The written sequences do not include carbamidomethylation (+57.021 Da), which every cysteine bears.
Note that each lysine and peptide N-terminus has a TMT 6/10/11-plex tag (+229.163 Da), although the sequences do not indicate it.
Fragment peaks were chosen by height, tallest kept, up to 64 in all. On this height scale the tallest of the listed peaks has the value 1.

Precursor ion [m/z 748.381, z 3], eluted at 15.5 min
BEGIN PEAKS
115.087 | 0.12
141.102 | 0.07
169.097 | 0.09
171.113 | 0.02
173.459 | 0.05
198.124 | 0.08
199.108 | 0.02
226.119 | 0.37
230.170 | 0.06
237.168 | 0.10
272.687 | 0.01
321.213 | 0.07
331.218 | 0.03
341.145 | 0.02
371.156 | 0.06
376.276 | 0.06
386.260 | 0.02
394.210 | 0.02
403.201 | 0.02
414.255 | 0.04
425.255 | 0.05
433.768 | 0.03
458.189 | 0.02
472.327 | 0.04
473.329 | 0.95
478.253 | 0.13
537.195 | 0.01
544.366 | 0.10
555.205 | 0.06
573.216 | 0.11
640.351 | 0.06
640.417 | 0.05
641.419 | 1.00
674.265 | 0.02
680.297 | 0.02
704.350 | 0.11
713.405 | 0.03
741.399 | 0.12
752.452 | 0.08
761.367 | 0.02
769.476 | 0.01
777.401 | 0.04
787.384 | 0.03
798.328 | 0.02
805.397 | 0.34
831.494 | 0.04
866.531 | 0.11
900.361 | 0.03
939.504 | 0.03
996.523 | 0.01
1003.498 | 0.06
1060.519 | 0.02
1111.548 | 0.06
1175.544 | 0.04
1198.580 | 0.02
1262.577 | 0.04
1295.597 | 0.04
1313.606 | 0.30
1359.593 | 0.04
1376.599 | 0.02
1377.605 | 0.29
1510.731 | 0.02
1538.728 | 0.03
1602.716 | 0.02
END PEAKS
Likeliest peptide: TM(+15.99)PETPTGDSDPQPAPK [very high, 99%]
Modifications: oxidation on M2
Chemical formula: C90[13C]8H157N21[15N]2O34S
Calculated monoisotopic mass: 2242.1193 Da
Protein: Sperm protein associated with the nucleus on the X chromosome B1 (SPANXB1, Q9NS25)
Protein positions: 30-46
Precursor neutral mass: 2242.121 Da
Residues the ladder does not order: P3-E4, P6-T7
Identified fragments:
BEGIN PEAKS
115.087 | 0.12 [none]
141.102 | 0.07 [internal-PA-CO]
169.097 | 0.09 [internal-PA]
171.113 | 0.02 [internal-TP-CO]
173.459 | 0.05 [none]
198.124 | 0.08 [internal-PQ-CO]
199.108 | 0.02 [internal-TP]
226.119 | 0.37 [internal-PQ]
230.170 | 0.06 [tag ion]
237.168 | 0.10 [y2++]
272.687 | 0.01 [y3++]
321.213 | 0.07 [y4++]
331.218 | 0.03 [b1]
341.145 | 0.02 [internal-DPQ]
371.156 | 0.06 [internal-PTGD]
376.276 | 0.06 [y1]
386.260 | 0.02 [none]
394.210 | 0.02 [internal-PQPA]
403.201 | 0.02 [none]
414.255 | 0.04 [b2-CH4SO]
425.255 | 0.05 [y6-NH3++]
433.768 | 0.03 [y6++]
458.189 | 0.02 [internal-PTGDS]
472.327 | 0.04 [none]
473.329 | 0.95 [y2]
478.253 | 0.13 [b2]
537.195 | 0.01 [none]
544.366 | 0.10 [y3]
555.205 | 0.06 [none]
573.216 | 0.11 [internal-PTGDSD]
640.351 | 0.06 [b4-CH4SO]
640.417 | 0.05 [none]
641.419 | 1.00 [y4]
674.265 | 0.02 [none]
680.297 | 0.02 [none]
704.350 | 0.11 [b4]
713.405 | 0.03 [none]
741.399 | 0.12 [b5-CH4SO]
752.452 | 0.08 [y5-NH3]
761.367 | 0.02 [none]
769.476 | 0.01 [y5]
777.401 | 0.04 [a5]
787.384 | 0.03 [b5-H2O]
798.328 | 0.02 [none]
805.397 | 0.34 [b5]
831.494 | 0.04 [none]
866.531 | 0.11 [y6]
900.361 | 0.03 [none]
939.504 | 0.03 [b7-CH4SO]
996.523 | 0.01 [b8-CH4SO]
1003.498 | 0.06 [b7]
1060.519 | 0.02 [b8]
1111.548 | 0.06 [b9-CH4SO]
1175.544 | 0.04 [b9]
1198.580 | 0.02 [b10-CH4SO]
1262.577 | 0.04 [b10]
1295.597 | 0.04 [none]
1313.606 | 0.30 [b11-CH4SO]
1359.593 | 0.04 [b11-H2O]
1376.599 | 0.02 [none]
1377.605 | 0.29 [b11]
1510.731 | 0.02 [none]
1538.728 | 0.03 [b13-CH4SO]
1602.716 | 0.02 [b13]
END PEAKS

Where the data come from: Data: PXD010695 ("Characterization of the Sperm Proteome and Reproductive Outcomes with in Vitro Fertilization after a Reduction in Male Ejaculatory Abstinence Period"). Sample: Homo sapiens. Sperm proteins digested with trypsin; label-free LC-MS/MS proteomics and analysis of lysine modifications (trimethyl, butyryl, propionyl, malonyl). The sample: material: sperm from semen; clinical group: normal. Digestion enzyme: trypsin. Fragmentation was carried out by HCD, with Orbitrap Fusion as the instrument.